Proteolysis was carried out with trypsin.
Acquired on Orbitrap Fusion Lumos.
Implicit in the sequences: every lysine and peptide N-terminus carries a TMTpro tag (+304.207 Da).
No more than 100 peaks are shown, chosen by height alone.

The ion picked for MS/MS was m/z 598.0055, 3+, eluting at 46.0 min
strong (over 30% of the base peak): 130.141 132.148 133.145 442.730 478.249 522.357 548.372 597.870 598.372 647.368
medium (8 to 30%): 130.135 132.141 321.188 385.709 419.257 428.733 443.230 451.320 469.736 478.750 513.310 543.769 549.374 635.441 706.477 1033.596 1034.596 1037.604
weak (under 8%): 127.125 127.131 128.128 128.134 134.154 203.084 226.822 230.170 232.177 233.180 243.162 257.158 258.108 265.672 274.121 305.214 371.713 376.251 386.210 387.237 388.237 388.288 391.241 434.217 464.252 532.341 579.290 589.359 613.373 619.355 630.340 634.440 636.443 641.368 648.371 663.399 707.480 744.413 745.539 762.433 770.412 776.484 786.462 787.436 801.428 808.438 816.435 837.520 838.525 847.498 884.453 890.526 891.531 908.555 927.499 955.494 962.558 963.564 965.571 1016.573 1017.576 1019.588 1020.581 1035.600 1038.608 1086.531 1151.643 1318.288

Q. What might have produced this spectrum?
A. AHQENAMAIAK - 0.99

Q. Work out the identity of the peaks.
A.
127.125  reporter
127.131  reporter
128.128  reporter
128.134  reporter
130.135  reporter
130.141  reporter
132.141  reporter
132.148  reporter
133.145  reporter
134.154  reporter
203.084  AM internal
257.158  b(2)++
258.108  QE internal
274.121  AMA internal
305.214  whole tag
321.188  b(3)++
376.251  b(1)+
385.709  b(4)++
386.210  b(4)++ 13C
434.217  b(5)-NH3++
442.730  b(5)++
443.230  b(5)++ 13C
451.320  y(1)+
469.736  b(6)-NH3++
478.249  b(6)++
478.750  b(6)++ 13C
513.310  b(2)+
522.357  y(2)+
543.769  b(7)++
579.290  b(8)++
613.373  a(3)+
635.441  y(3)+
636.443  y(3)+ 13C
641.368  b(3)+
706.477  y(4)+
707.480  y(4)+ 13C
770.412  b(4)+
837.520  y(5)+
838.525  y(5)+ 13C
884.453  b(5)+
908.555  y(6)+
927.499  a(6)+
955.494  b(6)+
1086.531  b(7)+
1151.643  y(8)+

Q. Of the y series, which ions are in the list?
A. y1, y2, y3, y4, y5, y6 and y8.

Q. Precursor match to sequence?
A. The m/z should be 598.0059 in theory, so the error is -0.6 ppm.